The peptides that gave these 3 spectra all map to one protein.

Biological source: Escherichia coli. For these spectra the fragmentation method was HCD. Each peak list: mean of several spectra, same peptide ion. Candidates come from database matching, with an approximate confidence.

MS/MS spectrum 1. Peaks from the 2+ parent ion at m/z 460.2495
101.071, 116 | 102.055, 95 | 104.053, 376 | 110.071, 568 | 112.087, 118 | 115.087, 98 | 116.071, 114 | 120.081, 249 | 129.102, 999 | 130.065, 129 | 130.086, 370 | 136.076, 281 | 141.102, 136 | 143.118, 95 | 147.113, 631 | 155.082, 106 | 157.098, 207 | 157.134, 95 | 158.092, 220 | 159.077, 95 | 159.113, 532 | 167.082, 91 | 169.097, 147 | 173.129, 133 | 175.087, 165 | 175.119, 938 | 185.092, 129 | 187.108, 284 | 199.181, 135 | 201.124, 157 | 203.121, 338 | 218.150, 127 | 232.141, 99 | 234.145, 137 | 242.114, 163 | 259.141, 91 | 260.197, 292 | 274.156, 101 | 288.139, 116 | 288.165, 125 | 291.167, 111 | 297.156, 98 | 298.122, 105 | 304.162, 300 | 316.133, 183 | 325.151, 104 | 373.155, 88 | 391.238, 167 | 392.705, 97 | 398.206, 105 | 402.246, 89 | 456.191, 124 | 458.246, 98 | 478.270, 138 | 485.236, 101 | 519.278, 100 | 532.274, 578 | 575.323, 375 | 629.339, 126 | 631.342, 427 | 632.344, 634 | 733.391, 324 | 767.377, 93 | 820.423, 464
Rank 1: VSTGPSMLK
Certainty: 99%
Not ruled out: none
Annotated peaks:
| m/z | ion |
|---|---|
| 129.102 | y(1)-H2O |
| 632.344 | y(6) |
| 147.113 | y(1) |
| 159.113 | a(2) |
| 820.423 | y(8) |
| 104.053 | immonium M |
| 575.323 | y(5) |
| 130.086 | y(1)-NH3 |
| 733.391 | y(7) |
| 260.197 | y(2) |
| 187.108 | b(2) |
| 316.133 | int PSM |
| 391.238 | y(3) |
| 242.114 | int GPS |
| 169.097 | b(2)-H2O |
| 478.270 | y(4) |
| 298.122 | int PSM-H2O |
| 373.155 | int GPSM |

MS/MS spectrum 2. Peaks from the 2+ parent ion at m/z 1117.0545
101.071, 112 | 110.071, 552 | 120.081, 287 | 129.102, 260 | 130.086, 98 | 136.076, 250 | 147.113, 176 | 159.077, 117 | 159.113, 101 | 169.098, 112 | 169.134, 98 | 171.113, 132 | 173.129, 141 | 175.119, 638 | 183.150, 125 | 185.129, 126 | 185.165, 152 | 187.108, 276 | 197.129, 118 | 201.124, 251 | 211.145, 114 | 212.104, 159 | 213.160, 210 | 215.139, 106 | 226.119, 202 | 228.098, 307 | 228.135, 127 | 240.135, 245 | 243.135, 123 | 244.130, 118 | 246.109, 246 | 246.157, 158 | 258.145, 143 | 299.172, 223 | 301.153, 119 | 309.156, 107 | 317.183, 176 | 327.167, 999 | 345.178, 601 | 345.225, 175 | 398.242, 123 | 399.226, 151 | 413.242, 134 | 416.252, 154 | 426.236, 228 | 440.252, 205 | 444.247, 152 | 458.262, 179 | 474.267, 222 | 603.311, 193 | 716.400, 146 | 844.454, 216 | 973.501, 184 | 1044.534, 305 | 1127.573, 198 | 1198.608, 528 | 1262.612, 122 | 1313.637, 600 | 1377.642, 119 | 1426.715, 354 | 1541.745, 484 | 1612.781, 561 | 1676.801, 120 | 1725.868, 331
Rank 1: VSGTVLADIDAM[+15.9949]AEQIEEVAR
Certainty: 99%
Not ruled out: none
Annotated peaks:
| m/z | ion |
|---|---|
| 327.167 | b(4)-H2O |
| 175.119 | y(1) |
| 345.178 | b(4) |
| 1313.637 | y(12)-CH4SO |
| 1612.781 | b(16)-H2O |
| 1198.608 | y(11)-CH4SO |
| 1541.745 | y(14)-CH4SO |
| 1426.715 | y(13)-CH4SO |
| 1725.868 | y(16)-CH4SO |
| 228.098 | int SGT-H2O |
| 1044.534 | y(9) |
| 187.108 | b(2) |
| 201.124 | int TV |
| 246.109 | int SGT |
| 240.135 | int GTV-H2O |
| 426.236 | b(5)-H2O |
| 474.267 | y(4) |
| 844.454 | y(7) |
| 213.160 | int VL |
| 226.119 | b(3)-H2O |
| 1127.573 | y(10)-CH4SO |
| 603.311 | y(5) |
| 973.501 | y(8) |
| 317.183 | a(4) |
| 345.225 | y(3) |
| 246.157 | y(2) |
| 416.252 | a(5) |
| 185.165 | int VL-CO |
| 444.247 | b(5) |
| 399.226 | int VLAD |
| 716.400 | y(6) |
| 258.145 | int GTV |
| 173.129 | int TV-CO |
| 413.242 | int LADI |
| 171.113 | int VA |
| 185.129 | int LA |
| 243.135 | int IE |
| 1262.612 | y(11) |
| 1676.801 | y(15) |
| 1377.642 | y(12) |
| 244.130 | b(3) |
| 159.077 | int GT |
| 169.098 | b(2)-H2O |
| 101.071 | immonium Q |
| 215.139 | int IE-CO |
| 159.113 | a(2) |

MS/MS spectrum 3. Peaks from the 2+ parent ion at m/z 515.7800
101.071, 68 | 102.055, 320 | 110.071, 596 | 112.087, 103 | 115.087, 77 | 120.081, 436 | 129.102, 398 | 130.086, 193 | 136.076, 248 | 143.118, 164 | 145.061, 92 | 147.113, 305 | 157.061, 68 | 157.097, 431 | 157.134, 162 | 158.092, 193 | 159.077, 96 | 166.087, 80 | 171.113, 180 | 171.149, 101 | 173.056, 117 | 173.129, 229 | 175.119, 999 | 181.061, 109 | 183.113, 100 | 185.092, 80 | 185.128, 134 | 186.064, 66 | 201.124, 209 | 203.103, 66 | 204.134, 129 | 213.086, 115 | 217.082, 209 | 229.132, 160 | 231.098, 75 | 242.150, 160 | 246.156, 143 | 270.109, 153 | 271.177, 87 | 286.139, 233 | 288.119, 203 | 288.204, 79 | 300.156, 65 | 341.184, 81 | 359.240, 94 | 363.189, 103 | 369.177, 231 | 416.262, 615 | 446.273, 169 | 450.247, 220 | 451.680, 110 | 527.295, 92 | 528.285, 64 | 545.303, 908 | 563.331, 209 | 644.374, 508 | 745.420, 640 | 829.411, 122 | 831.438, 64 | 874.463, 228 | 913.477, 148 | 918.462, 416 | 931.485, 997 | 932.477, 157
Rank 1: VGETVEGIAR
Certainty: 99%
Not ruled out: none
Annotated peaks:
| m/z | ion |
|---|---|
| 175.119 | y(1) |
| 931.485 | y(9) |
| 545.303 | y(5) |
| 745.420 | y(7) |
| 416.262 | y(4) |
| 644.374 | y(6) |
| 157.097 | b(2) |
| 129.102 | a(2) |
| 102.055 | immonium E |
| 286.139 | b(3) |
| 369.177 | b(4)-H2O |
| 173.129 | int TV-CO |
| 874.463 | y(8) |
| 201.124 | int TV |
| 288.119 | int GET |
| 158.092 | y(1)-NH3 |
| 171.113 | int GI |
| 143.118 | int GI-CO |
| 157.134 | int IA-CO |
| 242.150 | int GIA |
| 229.132 | y(2)-NH3 |
| 932.477 | y(9) isotope |
| 270.109 | int GET-H2O |
| 913.477 | y(9)-H2O |
| 246.156 | y(2) |
| 185.128 | int IA |
| 213.086 | int ET-H2O |
| 112.087 | immonium R-NH3 |
| 183.113 | int TV-H2O |
| 359.240 | y(3) |
| 527.295 | y(5)-H2O |
| 231.098 | int ET |
| 203.103 | int ET-CO |
| 300.156 | int EGI |

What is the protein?
Cation efflux system protein CusA (cusA, P38054).

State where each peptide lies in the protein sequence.
VSGTVLADIDAMAEQIEEVAR (685-705), VGETVEGIAR (756-765), VSTGPSMLK (806-814).

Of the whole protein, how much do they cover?
Of 1047 residues, they cover 40 (4%).